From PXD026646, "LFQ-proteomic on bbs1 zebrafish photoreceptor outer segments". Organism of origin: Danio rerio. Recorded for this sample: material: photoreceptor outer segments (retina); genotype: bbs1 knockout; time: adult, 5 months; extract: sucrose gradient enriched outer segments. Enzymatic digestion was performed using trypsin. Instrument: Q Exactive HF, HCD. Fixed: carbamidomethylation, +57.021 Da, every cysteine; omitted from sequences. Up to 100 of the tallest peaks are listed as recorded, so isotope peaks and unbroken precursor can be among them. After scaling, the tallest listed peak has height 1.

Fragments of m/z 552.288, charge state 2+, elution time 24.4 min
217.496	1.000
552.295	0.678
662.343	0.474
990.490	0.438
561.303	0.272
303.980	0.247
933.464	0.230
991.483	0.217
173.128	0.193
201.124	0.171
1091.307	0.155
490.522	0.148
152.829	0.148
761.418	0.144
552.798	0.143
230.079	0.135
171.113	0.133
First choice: IGGDVTGGGSGVK
How sure: 0.90
Runners-up: none in contention
Modifications: none
Explained intensity: 44%
Bond coverage: 5 of 12
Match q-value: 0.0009
Protein's organism: Danio rerio
Residues the ladder does not order: G3-D4, G7-K13
Peak assignments: 662.34 [y8]; 990.49 [y12]; 561.30 [y7]; 933.46 [y11]; 173.13 [int VT-CO]; 201.12 [int VT]; 761.42 [y9]; 230.08 [int GGD]; 171.11 [b2]